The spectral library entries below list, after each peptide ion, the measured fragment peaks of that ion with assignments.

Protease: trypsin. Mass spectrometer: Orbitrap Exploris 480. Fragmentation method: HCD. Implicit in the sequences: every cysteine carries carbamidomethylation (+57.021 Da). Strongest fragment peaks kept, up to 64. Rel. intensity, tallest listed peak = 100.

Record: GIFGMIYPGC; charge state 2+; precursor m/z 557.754
101.071 [7.5], 102.055 [8.7], 104.053 [8.6] = imm(M), 110.071 [12.3], 116.071 [3.1], 120.081 [31.6] = imm(F), 129.066 [3.3], 129.102 [17.9]
133.043 [7.3] = imm(C(cam)), 136.076 [9.8] = imm(Y), 143.118 [34.4] = a2, 155.082 [4.0] = int PG, 171.112 [13.0] = b2, 173.129 [3.5], 179.048 [37.5] = y1, 183.150 [3.7]
187.071 [3.2], 205.096 [3.7] = int FG, 222.124 [5.1], 226.117 [3.1], 233.129 [4.9] = int YP-CO, 236.070 [23.3] = y2, 261.123 [4.6] = int YP, 262.120 [3.1]
302.154 [3.9] = int GMI, 333.122 [100.0] = y3, 333.174 [3.2], 336.138 [8.2] = int FGM, 359.174 [3.1], 375.207 [3.6], 393.161 [3.3], 404.197 [3.9]
410.188 [3.3], 421.227 [4.3], 430.242 [6.0], 443.268 [3.1], 478.246 [8.7] = a5, 496.185 [30.9] = y4, 506.243 [6.6] = b5, 517.291 [3.3]
527.622 [6.0], 527.955 [4.8], 552.063 [4.4], 552.271 [3.4], 553.528 [3.5], 555.267 [3.5], 555.471 [9.1], 555.669 [8.2]
570.633 [6.5], 570.964 [4.5], 600.045 [5.9], 600.300 [4.4], 608.972 [9.8], 609.307 [8.3], 625.349 [6.6], 634.315 [7.6]
634.561 [4.8], 641.311 [3.5], 651.993 [8.7], 652.328 [5.2], 689.341 [3.2], 695.010 [3.5], 695.336 [4.4], 760.414 [7.0]
Posterior probability: 99%

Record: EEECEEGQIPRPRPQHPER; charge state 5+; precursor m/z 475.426
102.055 [53.8] = a1, 110.071 [3.3] = imm(H), 116.016 [6.6], 129.066 [20.4], 130.050 [6.5], 133.043 [15.3] = imm(C(cam)), 167.081 [4.8], 175.119 [9.1] = y1
195.076 [11.6], 199.071 [4.3], 201.110 [16.7] = y3++, 213.087 [16.8], 231.097 [9.3] = a2, 241.081 [32.1] = b2-H2O, 244.075 [10.9], 259.092 [8.0] = b2
262.085 [5.6] = int EC-CO, 272.070 [12.8] = int EC-H2O, 290.080 [8.6] = int EC, 352.111 [3.5], 370.124 [6.6] = b3-H2O, 387.151 [3.1], 392.719 [9.5], 392.969 [11.3]
397.999 [6.4] = y16^5, 398.202 [6.0] = y16^5 13C, 398.400 [2.8] = y16^5 13C2, 401.114 [4.3], 401.214 [5.5] = y3, 416.221 [5.3], 416.471 [4.7], 418.226 [2.7]
420.477 [18.2], 420.727 [16.5], 423.901 [11.8] = y10+++, 448.235 [8.0], 448.485 [10.7], 452.737 [19.9], 452.988 [20.9], 461.596 [13.8] = y11+++
465.492 [3.0], 465.741 [3.5], 488.492 [5.9], 488.741 [2.8], 492.745 [9.5], 492.996 [14.9], 497.248 [19.6], 497.498 [19.6]
504.282 [6.4] = y12+++, 517.614 [7.3], 523.290 [100.0] = y13+++, 554.623 [2.7], 560.300 [19.9], 561.293 [3.5], 566.304 [75.8] = y14+++, 597.312 [14.8]
603.314 [26.1], 609.318 [45.7] = y15+++, 626.839 [5.4] = y10-NH3++, 627.333 [4.7], 662.661 [2.9] = y16+++, 662.996 [4.9] = y16+++ 13C, 697.380 [3.8], 761.895 [3.4]
Posterior probability: 99%